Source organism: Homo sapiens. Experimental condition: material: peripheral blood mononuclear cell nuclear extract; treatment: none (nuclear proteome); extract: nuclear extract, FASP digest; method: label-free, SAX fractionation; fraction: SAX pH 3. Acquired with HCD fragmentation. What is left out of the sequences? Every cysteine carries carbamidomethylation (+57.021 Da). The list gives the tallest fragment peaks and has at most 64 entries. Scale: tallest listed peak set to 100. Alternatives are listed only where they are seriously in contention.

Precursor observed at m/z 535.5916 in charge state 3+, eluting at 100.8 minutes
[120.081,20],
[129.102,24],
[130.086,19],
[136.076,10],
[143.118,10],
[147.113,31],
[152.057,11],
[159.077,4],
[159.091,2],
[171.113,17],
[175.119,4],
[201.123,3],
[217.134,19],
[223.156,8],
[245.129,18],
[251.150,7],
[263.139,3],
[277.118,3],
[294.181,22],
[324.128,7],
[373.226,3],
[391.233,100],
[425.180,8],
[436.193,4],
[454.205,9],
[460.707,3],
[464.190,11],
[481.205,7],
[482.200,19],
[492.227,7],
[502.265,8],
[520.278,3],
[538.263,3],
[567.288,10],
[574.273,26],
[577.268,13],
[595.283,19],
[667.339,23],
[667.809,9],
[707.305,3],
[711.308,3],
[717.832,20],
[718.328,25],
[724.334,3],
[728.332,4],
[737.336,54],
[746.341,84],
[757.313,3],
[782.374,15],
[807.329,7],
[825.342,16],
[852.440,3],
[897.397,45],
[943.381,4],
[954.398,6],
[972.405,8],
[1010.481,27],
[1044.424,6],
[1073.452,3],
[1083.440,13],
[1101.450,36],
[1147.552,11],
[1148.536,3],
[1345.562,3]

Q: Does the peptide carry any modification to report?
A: None to report.

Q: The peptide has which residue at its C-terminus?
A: The residue is lysine (K).

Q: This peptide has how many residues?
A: Its length is 14 residues.

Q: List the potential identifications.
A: IGTGEHIDDFEPFK [99%]

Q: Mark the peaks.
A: 120.081 (immonium F), 129.102 (y1-H2O), 130.086 (y1-NH3), 143.118 (a2), 147.113 (y1), 159.077 (internal GT), 171.113 (b2), 217.134 (internal PF-CO), 223.156 (internal HI-CO), 245.129 (internal PF), 251.150 (internal HI), 277.118 (internal FE), 294.181 (y2), 324.128 (internal GEH), 373.226 (y3-H2O), 391.233 (y3), 425.180 (internal TGEH), 460.707 (b9-H2O²⁺), 481.205 (internal HIDD), 502.265 (y4-H2O), 520.278 (y4), 567.288 (a6), 574.273 (y9²⁺), 577.268 (b6-H2O), 595.283 (b6), 667.339 (y5), 717.832 (y12²⁺), 718.328 (y12²⁺ isotope), 737.336 (y13-H2O²⁺), 746.341 (y13²⁺), 782.374 (y6), 897.397 (y7), 1010.481 (y8), 1147.552 (y9)

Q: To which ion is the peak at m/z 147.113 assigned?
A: m/z 147.113 = y1; the last residue (K), charge 1+.

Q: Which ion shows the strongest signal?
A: The peak at m/z 391.233 is the ion y3, which here means the last 3 residues (PFK), charge 1+.

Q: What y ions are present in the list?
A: y1, y2, y3, y4, y5, y6, y7, y8, y9, y12 and y13.